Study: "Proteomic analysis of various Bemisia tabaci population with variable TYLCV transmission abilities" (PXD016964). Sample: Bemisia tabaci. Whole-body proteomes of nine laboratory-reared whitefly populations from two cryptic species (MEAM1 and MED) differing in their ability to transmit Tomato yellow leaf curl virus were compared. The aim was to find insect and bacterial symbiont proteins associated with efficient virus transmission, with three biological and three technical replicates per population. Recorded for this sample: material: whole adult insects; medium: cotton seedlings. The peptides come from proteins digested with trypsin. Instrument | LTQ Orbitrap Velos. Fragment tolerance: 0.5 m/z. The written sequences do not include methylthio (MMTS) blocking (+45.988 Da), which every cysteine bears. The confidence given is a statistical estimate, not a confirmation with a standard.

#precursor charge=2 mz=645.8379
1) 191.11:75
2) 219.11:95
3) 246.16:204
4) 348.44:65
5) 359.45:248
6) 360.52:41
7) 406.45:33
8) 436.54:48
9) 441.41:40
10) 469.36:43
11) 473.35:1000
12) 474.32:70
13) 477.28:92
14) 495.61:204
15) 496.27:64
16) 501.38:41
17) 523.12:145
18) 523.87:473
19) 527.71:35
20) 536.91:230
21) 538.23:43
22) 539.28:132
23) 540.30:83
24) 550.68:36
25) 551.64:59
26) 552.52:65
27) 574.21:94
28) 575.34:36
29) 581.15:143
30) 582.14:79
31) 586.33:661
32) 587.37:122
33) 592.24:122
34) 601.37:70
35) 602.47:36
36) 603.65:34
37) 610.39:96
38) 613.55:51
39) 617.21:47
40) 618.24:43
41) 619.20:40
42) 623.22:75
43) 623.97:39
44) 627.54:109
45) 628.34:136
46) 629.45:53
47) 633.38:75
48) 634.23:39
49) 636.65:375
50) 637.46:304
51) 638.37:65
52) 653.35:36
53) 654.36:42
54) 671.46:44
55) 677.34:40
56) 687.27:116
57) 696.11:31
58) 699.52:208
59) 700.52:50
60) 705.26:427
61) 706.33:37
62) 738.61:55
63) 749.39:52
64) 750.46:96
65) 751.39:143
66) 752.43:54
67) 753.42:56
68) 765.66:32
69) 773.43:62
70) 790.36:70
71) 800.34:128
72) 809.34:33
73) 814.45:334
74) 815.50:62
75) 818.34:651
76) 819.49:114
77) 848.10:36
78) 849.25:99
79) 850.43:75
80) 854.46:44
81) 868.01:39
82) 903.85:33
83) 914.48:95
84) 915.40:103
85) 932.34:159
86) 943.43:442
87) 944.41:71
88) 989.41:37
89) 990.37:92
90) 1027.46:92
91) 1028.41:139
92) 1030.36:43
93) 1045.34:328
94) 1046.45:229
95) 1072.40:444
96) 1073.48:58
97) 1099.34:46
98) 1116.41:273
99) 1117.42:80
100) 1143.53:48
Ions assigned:
473.35 → y4
586.33 → y5
818.34 → b7
1072.40 → y9
943.43 → y8
705.26 → b6
636.65 → precursor-18^2+
814.45 → y7
1045.34 → b9
1116.41 → b10
536.91 → y9^2+
1046.45 → b9 isotope
699.52 → y6
246.16 → y2
932.34 → b8
1028.41 → b9-17
800.34 → b7-18
592.24 → b5
587.37 → y5 isotope
687.27 → b6-18
819.49 → b7 isotope
915.40 → b8-17
610.39 → y10^2+
219.11 → b2
914.48 → b8-18
574.21 → b5-18
477.28 → b4
1027.46 → b9-18
1117.42 → b10 isotope
191.11 → a2
944.41 → y8 isotope
474.32 → y4 isotope
815.50 → y7 isotope
1073.48 → y9 isotope
700.52 → y6 isotope
706.33 → b6 isotope
575.34 → b5-18 isotope
What it could be:
1) AFEEDLLNIAR (prob. 0.99)
Error: -0.2 ppm; Share of listed intensity explained: 62%; Backbone bonds with an ion: 10 of 10; Organism: Bemisia tabaci; Measured neutral mass: 1289.661 Da; Residues the ladder does not order: none